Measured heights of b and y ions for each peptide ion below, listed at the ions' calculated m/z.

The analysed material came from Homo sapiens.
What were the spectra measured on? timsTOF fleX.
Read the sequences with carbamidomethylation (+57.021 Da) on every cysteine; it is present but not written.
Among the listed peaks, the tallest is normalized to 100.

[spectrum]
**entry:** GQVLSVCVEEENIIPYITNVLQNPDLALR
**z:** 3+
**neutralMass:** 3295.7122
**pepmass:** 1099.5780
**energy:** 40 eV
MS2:
863.978   100 (y15++); 1138.658   82 (y10); 1098.605   75 (y19++);
926.505   51 (y8); 1039.589   49 (y9)

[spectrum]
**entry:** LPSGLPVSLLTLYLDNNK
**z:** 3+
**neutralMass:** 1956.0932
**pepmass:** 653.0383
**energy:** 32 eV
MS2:
1093.589   100 (y9); 980.505   83 (y8); 977.603   78 (b10);
864.519   73 (b9); 830.469   60 (y15++); 879.457   58 (y7);
1078.651   50 (b11)

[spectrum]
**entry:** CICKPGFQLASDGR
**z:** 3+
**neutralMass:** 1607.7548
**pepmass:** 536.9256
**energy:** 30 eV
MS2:
746.379   100 (y7); 659.300   89 (b5); 588.289   87 (b10++);
1047.522   78 (y10); 950.469   44 (y9); 717.829   31 (b13++);
893.448   24 (y8); 863.390   20 (b7); 991.449   10 (b8)

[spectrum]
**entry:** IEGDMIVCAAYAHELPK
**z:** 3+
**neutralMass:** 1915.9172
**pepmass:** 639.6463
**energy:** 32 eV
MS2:
928.489   100 (y8); 999.526   71 (y9); 1159.556   38 (y10);
902.424   32 (y16++); 1258.625   29 (y11); 918.406   28 (b8);
857.452   16 (y7); 1060.480   11 (b10); 415.182   6 (b4)

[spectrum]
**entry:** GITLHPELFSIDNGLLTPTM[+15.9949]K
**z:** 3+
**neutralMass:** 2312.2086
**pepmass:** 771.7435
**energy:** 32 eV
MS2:
860.967   100 (b16++); 990.529   100 (y9); 1072.059   95 (y19++);
1095.583   82 (b10); 861.483   74 (b8); 911.491   67 (b17++);
1008.551   54 (b9); 819.464   37 (y7); 876.486   18 (y8);
1105.556   18 (y10)

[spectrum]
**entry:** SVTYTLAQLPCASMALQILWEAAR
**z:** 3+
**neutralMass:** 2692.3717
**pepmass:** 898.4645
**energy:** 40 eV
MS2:
810.405   100 (y14++); 858.483   74 (y7); 858.932   74 (y15++);
979.503   74 (y17++); 864.446   67 (b8); 977.530   59 (b9);
915.474   53 (y16++); 1099.626   53 (y9); 986.542   30 (y8);
730.390   14 (y13++)